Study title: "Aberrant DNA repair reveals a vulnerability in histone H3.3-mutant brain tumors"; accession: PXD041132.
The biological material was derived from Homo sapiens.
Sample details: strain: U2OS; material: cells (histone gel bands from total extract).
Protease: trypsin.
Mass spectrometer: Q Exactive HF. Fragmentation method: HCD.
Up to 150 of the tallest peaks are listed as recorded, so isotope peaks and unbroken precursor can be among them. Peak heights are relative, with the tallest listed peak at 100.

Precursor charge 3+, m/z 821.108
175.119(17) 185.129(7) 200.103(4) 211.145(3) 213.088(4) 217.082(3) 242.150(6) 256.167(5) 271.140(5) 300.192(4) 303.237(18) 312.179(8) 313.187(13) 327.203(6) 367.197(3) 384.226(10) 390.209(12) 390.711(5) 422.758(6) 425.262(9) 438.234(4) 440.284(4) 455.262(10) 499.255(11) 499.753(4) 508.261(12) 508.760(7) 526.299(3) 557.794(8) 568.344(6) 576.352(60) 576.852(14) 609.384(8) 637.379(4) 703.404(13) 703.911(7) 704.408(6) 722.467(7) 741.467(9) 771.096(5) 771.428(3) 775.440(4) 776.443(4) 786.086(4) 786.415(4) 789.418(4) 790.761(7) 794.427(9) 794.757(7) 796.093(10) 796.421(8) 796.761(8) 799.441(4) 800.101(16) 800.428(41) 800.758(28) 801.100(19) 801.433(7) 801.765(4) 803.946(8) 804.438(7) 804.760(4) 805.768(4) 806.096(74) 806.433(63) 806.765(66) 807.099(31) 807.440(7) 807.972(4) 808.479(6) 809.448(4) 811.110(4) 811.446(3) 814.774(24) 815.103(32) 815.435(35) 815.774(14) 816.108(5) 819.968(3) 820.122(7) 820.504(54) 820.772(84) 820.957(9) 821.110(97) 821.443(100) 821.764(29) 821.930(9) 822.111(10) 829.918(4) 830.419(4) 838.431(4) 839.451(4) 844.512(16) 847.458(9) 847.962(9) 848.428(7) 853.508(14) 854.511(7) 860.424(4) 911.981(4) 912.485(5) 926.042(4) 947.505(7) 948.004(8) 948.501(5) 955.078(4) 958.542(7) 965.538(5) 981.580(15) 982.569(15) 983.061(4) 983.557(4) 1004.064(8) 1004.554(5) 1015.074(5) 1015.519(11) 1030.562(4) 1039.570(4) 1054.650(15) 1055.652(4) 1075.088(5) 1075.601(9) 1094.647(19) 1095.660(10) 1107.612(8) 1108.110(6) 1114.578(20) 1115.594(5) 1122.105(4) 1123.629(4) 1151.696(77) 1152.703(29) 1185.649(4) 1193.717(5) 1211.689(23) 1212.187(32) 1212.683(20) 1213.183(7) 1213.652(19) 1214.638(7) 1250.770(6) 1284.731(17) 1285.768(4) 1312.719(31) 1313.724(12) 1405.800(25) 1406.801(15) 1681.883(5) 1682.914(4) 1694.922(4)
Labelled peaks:
175.12	y1
185.13	b2
256.17	int AAL
271.14	int QAA
312.18	y2
313.19	b3
327.20	int AALA
367.20	b4-NH3
384.23	b4
425.26	y3
438.23	b5-NH3
455.26	b5
568.34	b6
609.38	y4
703.40	y11 2+
703.91	y11 2+ 13C
704.41	y11 2+ 13C2
722.47	y5
775.44	y13 2+
803.95	y14 2+
821.11	precursor 3+
821.44	precursor 3+ 13C
838.43	b9-NH3
847.46	y15 2+
847.96	y15 2+ 13C
853.51	y6
854.51	y6 13C
911.98	y16 2+
912.49	y16 2+ 13C
947.51	y17 2+
948.00	y17 2+ 13C
948.50	y17 2+ 13C2
981.58	y7
1030.56	y19-H2O 2+
1039.57	y19 2+
1075.09	y20 2+
1094.65	y8
1095.66	y8 13C
1193.72	y9
1405.80	y11
1406.80	y11 13C
Proposed sequence: ALQAALAESGGSPDVLQMLK(prop)IHR
Estimated probability: 90%
Other possibilities: none close
Mods: propionylation on K20
Calculated monoisotopic mass: 2460.3159 Da
Share of listed intensity explained: 26%
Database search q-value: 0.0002
From protein: Tumor necrosis factor receptor type 1-associated DEATH domain protein (TRADD, Q15628)
Protein positions: 44-66
Taxon: Homo sapiens
Residues whose order the peaks leave open: A1-L2, G11-S12, P13-D14